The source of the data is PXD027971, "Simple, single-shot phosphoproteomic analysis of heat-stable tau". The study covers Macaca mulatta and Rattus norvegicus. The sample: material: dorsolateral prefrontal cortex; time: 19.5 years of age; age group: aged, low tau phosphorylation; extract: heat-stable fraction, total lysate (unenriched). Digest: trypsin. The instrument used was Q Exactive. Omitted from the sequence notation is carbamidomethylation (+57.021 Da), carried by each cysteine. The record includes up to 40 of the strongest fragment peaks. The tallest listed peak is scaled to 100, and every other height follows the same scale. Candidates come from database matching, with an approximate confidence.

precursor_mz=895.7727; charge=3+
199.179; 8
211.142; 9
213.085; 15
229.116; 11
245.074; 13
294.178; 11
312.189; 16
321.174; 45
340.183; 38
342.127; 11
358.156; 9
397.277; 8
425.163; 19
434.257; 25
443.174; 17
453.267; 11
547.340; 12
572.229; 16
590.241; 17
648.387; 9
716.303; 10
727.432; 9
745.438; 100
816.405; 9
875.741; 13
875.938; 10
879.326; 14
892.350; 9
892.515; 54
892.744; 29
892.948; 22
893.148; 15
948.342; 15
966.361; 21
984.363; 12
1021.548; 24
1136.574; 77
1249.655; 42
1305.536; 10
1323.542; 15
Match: ETETFSDSSPIEIIDEFPTLISSK (confidence 90%)
Modifications: none | Elemental formula: C119H185N25O45 | Order taken from the database: E1-S9, P10-E12, E16-F17, S22-K24
Annotated peaks:
211.14 internal-PI
213.09 b2-H2O
229.12 internal-ID
245.07 internal-DE
294.18 internal-PTL-H2O
312.19 internal-PTL
321.17 y3
340.18 internal-PIE
342.13 b3-H2O
358.16 internal-IDE
434.26 y4
443.17 b4-H2O
453.27 internal-PIEI
547.34 y5
590.24 b5-H2O
648.39 y6
727.43 y7-H2O
745.44 y7
879.33 b8-H2O
966.36 b9-H2O
984.36 b9
1021.55 y9
1136.57 y10
1249.66 y11
1305.54 b12-H2O
1323.54 b12